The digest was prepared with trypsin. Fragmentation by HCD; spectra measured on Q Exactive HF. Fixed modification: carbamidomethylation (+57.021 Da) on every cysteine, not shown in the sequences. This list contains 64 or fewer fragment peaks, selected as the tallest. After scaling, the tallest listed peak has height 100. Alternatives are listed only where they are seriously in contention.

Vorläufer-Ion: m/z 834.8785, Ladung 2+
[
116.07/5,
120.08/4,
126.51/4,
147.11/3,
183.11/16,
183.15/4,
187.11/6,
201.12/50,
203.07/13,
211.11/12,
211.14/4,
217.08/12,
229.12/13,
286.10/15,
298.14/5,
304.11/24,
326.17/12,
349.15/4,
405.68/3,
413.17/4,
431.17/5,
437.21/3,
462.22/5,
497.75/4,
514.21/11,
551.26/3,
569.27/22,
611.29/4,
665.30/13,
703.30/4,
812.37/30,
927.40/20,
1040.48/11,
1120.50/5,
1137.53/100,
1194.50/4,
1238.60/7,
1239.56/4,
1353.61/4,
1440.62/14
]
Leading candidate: DVTDTPLDFNNFRD (confident)
Molecular formula: C72H105N19O27; Calculated monoisotopic mass: 1667.7427 Da; Precursor error: -0.2 ppm; Explained intensity: 76%; Bond coverage: 9 of 13; Neutral mass: 1667.742 Da; Order not fixed by the main ion series: D1-T3, F12-D14
Fragment assignments:
[
116.07/5 [?],
120.08/4 [imm F],
126.51/4 [?],
147.11/3 [?],
183.11/16 [int. VT-H2O],
183.15/4 [int. PL-CO],
187.11/6 [a2+],
201.12/50 [int. VT],
203.07/13 [?],
211.11/12 [?],
211.14/4 [int. PL],
217.08/12 [int. TD],
229.12/13 [int. LD],
286.10/15 [?],
298.14/5 [b3-H2O+],
304.11/24 [?],
326.17/12 [int. PLD],
349.15/4 [?],
405.68/3 [?],
413.17/4 [b4-H2O+],
431.17/5 [b4+],
437.21/3 [y3+],
462.22/5 [?],
497.75/4 [?],
514.21/11 [b5-H2O+],
551.26/3 [y4+],
569.27/22 [y9++],
611.29/4 [y10-NH3++],
665.30/13 [y5+],
703.30/4 [?],
812.37/30 [y6+],
927.40/20 [y7+],
1040.48/11 [y8+],
1120.50/5 [y9-NH3+],
1137.53/100 [y9+],
1194.50/4 [?],
1238.60/7 [y10+],
1239.56/4 [?],
1353.61/4 [y11+],
1440.62/14 [?]
]